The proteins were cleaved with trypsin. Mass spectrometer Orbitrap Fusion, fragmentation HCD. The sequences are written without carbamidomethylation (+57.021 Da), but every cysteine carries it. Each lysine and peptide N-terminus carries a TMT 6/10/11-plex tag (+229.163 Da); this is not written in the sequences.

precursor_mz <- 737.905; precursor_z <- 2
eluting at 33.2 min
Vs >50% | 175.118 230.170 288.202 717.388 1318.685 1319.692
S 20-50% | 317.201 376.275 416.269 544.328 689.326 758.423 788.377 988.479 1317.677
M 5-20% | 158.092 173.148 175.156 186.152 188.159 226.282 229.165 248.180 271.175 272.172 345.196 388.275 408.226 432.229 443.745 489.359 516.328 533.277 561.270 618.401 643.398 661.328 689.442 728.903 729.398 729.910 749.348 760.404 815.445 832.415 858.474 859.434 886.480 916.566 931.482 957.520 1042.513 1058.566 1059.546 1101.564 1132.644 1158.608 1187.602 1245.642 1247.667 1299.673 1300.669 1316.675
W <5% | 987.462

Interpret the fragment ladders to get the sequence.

The precursor m/z of 737.905 at charge 2+ translates to a neutral mass of 1473.795 Da.

y ladder as read from the C-terminus, with water plus a proton (19.018) as the base:
y1 175.118: +156.100 = R
y2 288.202: +113.084 = L/I
y 717.388: +429.186 = an unresolved gap
y 832.415: +115.027 = a gap consistent with D
y 931.482: +99.067 = V
y 1059.546: +128.064 = Q
y 1158.608: +99.062 = V
The whole peptide (MH+) lies 316.19 above the last y ion, matching S with the terminal +229.16

In the b series, reading runs from the N-terminus and begins at a proton (1.007):
b1 317.201: +316.194 = S with the terminal +229.16
b2 416.269: +99.068 = V
b3 544.328: +128.059 = Q
b4 643.398: +99.070 = V
b5 758.423: +115.025 = a gap consistent with D
b6 815.445: +57.022 = G
b7 886.480: +71.035 = A
b8 957.520: +71.040 = A
b9 1058.566: +101.046 = T
b10 1187.602: +129.036 = E
MH+ - H2O - last b ion: 269.19 = a gap, perhaps L/I + R

These singly charged ions give only part of the sequence: SVQV<115.025>GAATELR. I and L are not distinguished.

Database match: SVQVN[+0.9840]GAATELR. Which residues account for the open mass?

The gap of 115.025 is N[+0.9840], calculated 115.027.
The whole peptide comes to 1473.799 Da, against 1473.795 measured.

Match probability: 99%
Annotated peaks:
158.092  y1-NH3
175.118  y1
230.170  whole tag
271.175  y2-NH3
288.202  y2
317.201  b1
388.275  a2
416.269  b2
516.328  a3
544.328  b3
643.398  b4
717.388  y7
728.903  prec-H2O^2+
729.398  prec-NH3^2+
758.423  b5
815.445  b6
832.415  y8
886.480  b7
931.482  y9
957.520  b8
1042.513  y10-NH3
1058.566  b9
1059.546  y10
1158.608  y11
1187.602  b10